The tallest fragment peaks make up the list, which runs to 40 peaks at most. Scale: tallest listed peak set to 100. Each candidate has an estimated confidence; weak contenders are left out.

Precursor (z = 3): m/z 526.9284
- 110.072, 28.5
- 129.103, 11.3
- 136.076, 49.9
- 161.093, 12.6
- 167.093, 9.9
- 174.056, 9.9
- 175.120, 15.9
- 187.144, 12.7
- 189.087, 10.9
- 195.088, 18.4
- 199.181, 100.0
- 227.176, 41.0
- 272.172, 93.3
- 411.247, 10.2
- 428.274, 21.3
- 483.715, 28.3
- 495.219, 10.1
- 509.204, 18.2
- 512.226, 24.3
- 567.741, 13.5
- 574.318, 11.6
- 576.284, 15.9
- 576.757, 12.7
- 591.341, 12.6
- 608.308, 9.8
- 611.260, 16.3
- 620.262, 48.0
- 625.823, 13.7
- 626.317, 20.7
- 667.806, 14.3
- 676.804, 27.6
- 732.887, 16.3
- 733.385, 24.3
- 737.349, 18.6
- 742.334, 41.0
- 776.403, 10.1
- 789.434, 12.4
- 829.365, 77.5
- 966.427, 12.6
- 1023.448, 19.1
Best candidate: LLLSEGHSC(triox)YRPR, 0.90
Mods: trioxidation on C9
Formula: C66H107N21O22S
Calculated monoisotopic mass: 1577.7620 Da
Share of listed intensity explained: 75%
Backbone bonds with an ion: 10 of 12
Species: Gibberella zeae
Order not shown by the fragments: S4-E5
Annotation: 199.181 [a2] | 272.172 [y2] | 829.365 [y6] | 136.076 [imm Y] | 620.262 [y10++] | 742.334 [y5] | 227.176 [b2] | 110.072 [imm H] | 483.715 [y7++] | 676.804 [y11++] | 512.226 [y8++] | 428.274 [y3] | 1023.448 [y8] | 195.088 [internal-GH] | 611.260 [y10-H2O++] | 175.120 [y1] | 667.806 [y11-H2O++] | 567.741 [y9-H2O++] | 966.427 [y7] | 591.341 [y4] | 574.318 [y4-NH3] | 411.247 [y3-NH3] | 167.093 [internal-GH-CO]

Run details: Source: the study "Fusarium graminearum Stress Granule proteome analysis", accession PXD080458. Species sampled: Fusarium graminearum. The proteins underwent trypsin digestion. Acquisition was done on Q Exactive.